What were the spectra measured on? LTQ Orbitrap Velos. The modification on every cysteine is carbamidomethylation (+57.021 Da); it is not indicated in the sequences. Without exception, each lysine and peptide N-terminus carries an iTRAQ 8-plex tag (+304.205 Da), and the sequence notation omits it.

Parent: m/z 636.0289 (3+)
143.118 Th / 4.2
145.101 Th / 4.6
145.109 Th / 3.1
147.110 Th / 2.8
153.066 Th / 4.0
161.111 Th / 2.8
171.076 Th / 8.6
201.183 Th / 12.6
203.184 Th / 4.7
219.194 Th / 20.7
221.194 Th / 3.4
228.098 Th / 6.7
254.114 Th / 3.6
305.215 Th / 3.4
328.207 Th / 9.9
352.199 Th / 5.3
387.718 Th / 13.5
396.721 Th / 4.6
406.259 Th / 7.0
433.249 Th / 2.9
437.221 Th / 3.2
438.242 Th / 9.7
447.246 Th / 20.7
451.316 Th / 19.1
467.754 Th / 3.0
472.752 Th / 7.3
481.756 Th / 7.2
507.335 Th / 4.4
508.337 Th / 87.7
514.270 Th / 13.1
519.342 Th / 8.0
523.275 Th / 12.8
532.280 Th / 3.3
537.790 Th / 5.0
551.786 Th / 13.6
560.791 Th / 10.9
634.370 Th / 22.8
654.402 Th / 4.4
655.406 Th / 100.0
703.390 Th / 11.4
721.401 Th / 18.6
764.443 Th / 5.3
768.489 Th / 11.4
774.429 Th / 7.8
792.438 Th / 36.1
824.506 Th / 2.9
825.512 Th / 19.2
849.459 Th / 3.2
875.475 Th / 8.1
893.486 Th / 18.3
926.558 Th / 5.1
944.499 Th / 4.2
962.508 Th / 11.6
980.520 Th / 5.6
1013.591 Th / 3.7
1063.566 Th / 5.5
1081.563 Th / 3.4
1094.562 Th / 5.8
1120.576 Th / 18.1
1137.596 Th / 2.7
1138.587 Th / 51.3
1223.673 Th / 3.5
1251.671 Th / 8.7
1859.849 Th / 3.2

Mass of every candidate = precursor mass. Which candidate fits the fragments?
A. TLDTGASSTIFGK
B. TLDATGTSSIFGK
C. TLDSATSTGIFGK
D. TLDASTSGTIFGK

TLDSATSTGIFGK (C).

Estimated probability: 0.99
Interpreted peaks: 451.316 [y1] | 508.337 [y2] | 655.406 [y3] | 328.207 [y3^2] | 768.489 [y4] | 825.512 [y5] | 926.558 [y6] | 1013.591 [y7] | 406.259 [b1] | 519.342 [b2] | 634.370 [b3] | 721.401 [b4] | 792.438 [b5] | 893.486 [b6] | 980.520 [b7] | 1081.563 [b8] | 1138.587 [b9] | 1251.671 [b10] | 703.390 [b4-18] | 774.429 [b5-18] | 875.475 [b6-18] | 962.508 [b7-18] | 1120.576 [b9-18] | 764.443 [a5] | 1223.673 [a10] | 305.215 [intact tag]